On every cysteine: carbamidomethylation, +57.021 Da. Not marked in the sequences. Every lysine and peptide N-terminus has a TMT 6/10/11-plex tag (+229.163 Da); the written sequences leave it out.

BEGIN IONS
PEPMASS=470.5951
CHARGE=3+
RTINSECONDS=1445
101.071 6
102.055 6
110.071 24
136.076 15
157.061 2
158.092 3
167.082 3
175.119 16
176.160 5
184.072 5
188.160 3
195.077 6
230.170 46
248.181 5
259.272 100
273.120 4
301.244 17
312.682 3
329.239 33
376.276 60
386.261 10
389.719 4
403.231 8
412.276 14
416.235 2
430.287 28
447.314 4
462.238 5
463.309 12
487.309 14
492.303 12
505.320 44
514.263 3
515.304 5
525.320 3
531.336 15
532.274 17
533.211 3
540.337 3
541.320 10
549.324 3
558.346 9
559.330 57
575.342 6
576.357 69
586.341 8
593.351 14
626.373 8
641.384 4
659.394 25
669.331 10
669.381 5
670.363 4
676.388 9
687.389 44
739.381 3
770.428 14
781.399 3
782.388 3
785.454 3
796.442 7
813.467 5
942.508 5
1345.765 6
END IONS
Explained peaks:
  101.071 immonium Q
  102.055 immonium E
  230.170 whole tag
  301.244 a1
  329.239 b1
  376.276 y1
  412.276 b2-H2O
  430.287 b2
  487.309 y2-H2O
  505.320 y2
  531.336 a3
  532.274 y7-H2O++
  541.320 b3-H2O
  558.346 y3-H2O
  559.330 b3
  576.357 y3
  659.394 a4
  669.381 b4-H2O
  670.363 b4-NH3
  687.389 b4
  770.428 b5-CH4SO
Best hit: VTEQM(ox)AEK
Posterior probability: 99%
Theoretical neutral mass: 1408.7638 Da
Precursor mass error: -0.2 ppm
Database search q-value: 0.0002
Protein match: Nucleoside diphosphate kinase (ndk, P31103)
Observed mass: 1408.763 Da

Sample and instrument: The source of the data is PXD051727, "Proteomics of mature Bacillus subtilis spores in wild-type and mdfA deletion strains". The biological material was derived from Bacillus subtilis PY79. Experimental condition: strain: PY79; material: mature spores; extract: high pH reversed-phase peptide fraction; fraction: 2. Enzymatic digestion was performed using trypsin. Recorded on Orbitrap Fusion.